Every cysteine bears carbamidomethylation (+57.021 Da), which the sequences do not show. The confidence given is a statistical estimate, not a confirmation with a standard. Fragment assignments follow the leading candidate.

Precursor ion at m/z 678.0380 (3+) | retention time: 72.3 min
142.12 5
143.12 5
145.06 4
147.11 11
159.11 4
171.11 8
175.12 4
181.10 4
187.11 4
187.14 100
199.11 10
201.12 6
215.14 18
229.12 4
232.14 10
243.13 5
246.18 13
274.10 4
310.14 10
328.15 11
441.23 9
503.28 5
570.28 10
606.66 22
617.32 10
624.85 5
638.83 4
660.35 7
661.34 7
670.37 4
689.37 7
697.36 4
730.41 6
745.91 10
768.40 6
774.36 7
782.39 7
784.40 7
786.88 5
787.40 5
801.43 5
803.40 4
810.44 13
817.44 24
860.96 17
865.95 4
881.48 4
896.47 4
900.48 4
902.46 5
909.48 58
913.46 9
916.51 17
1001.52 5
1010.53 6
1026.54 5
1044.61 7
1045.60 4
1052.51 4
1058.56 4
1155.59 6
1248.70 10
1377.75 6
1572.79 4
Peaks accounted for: y1+ +K 147.11, y2+ +V 246.18, y5+ +GAE 503.28, y6+ +N 617.32, y7+ +L 730.41, y8+ +S 817.44, y9+ +V 916.51, y10+ +K 1044.61, y12+ +GF 1248.70, y12++ 624.85, y13+ +E 1377.75, y13++ 689.37, y14++ +L 745.91, y15++ +E 810.44, y16++ +T 860.96, y17++ +P 909.48, y17+++ 606.66, b2+ +TI 215.14, b7+ 784.40, y15-H2O++ 801.43, y17-H2O++ 900.48, a2+ 187.14, int VS-CO 159.11, int PT-CO 171.11, int PT-H2O 181.10, int VS 187.11, int PT 199.11, int SL 201.12, int EV 229.12, int EL 243.13, int PTE-H2O 310.14, int PTE 328.15, int IPTE 441.23, int PTELE 570.28
Putative peptide: TIPTELEGFKVSLNGAEVK [99%]
Mods: none; Error: +1.6 ppm; Protein's organism: Nasonia vitripennis; Observed mass: 2031.092 Da; Order taken from the database: T1-I2, G8-F9, G15-E17

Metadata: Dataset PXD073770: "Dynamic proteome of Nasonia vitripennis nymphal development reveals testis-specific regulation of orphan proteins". Sample origin: Nasonia vitripennis. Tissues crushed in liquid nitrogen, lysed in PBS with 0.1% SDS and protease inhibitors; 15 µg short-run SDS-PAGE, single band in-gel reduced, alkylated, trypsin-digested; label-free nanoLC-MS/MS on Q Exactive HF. Digestion protease: trypsin. The instrument used was Q Exactive HF.